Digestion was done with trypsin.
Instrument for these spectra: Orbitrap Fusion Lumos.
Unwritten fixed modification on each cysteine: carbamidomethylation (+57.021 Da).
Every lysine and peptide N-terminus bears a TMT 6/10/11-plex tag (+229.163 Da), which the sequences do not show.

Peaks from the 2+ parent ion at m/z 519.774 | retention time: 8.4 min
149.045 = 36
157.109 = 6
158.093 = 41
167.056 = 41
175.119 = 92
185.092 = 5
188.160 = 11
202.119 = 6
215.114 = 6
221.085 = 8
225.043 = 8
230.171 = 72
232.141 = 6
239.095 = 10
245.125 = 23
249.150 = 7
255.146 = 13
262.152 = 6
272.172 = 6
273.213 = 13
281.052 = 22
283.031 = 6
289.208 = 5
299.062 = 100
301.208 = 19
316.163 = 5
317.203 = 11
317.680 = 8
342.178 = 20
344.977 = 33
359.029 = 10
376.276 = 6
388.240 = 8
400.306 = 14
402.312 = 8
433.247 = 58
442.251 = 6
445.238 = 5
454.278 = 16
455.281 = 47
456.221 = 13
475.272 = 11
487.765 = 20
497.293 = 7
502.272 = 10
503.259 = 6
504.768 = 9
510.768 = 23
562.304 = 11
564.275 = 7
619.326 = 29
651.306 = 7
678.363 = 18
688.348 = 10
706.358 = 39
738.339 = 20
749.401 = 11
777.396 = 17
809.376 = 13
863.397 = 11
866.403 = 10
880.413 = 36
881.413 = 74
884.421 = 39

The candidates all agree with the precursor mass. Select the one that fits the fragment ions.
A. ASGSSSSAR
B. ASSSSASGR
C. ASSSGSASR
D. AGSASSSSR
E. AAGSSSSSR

C - ASSSGSASR.

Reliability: near certain
Marked peaks: y(1) at 175.119, intact tag at 230.171, y(1)-NH3 at 158.093, b(6) at 706.358, b(5) at 619.326, prec-H2O^2 at 510.768, y(2)-NH3 at 245.125, y(8) at 738.339, b(1) at 301.208, a(6) at 678.363, b(7) at 777.396, a(1) at 273.213, b(4) at 562.304, b(3) at 475.272, a(7) at 749.401, b(6)-H2O at 688.348, b(2) at 388.240, y(6) at 564.275, y(7) at 651.306, y(2) at 262.152, y(1)-H2O at 157.109, y(3)-NH3 at 316.163